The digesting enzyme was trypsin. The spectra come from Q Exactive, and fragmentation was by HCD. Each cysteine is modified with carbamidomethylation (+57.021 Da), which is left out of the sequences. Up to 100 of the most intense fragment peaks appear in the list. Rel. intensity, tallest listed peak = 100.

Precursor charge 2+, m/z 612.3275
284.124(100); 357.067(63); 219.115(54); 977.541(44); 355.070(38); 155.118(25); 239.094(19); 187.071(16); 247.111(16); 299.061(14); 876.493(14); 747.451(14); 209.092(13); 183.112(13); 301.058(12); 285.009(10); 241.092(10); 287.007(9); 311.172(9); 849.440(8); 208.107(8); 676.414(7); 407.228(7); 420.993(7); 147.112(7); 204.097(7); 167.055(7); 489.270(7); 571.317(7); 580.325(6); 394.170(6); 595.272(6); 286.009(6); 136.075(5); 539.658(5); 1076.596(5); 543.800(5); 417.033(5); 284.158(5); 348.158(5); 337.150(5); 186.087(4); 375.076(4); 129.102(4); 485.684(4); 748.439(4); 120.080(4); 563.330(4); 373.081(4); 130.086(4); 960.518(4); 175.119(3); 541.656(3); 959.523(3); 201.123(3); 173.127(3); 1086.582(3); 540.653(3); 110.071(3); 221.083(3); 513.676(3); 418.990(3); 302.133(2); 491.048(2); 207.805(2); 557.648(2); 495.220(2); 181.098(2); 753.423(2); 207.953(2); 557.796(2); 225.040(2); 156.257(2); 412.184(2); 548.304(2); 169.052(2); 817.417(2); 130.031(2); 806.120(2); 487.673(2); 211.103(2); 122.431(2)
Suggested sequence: M[Oxidation]VTEALRPYK (prob. 99%)
PTMs: oxidation on M1; Calculated mass: 1222.6380 Da; Share of listed intensity explained: 44%; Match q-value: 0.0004; Specificity: one end was not made by the enzyme
Peaks accounted for:
129.102  y1-H2O
130.086  y1-NH3
136.075  imm. Y
147.112  y1
183.112  b2-CH4SO
219.115  a2
247.111  b2
284.124  internal TEA-H2O
284.158  b3-CH4SO
302.133  internal TEA
348.158  b3
407.228  y3
489.270  y8^2
563.330  y4
580.325  precursor-CH4SO^2
676.414  y5
747.451  y6
753.423  b7-CH4SO
817.417  b7
876.493  y7
959.523  y8-H2O
960.518  y8-NH3
977.541  y8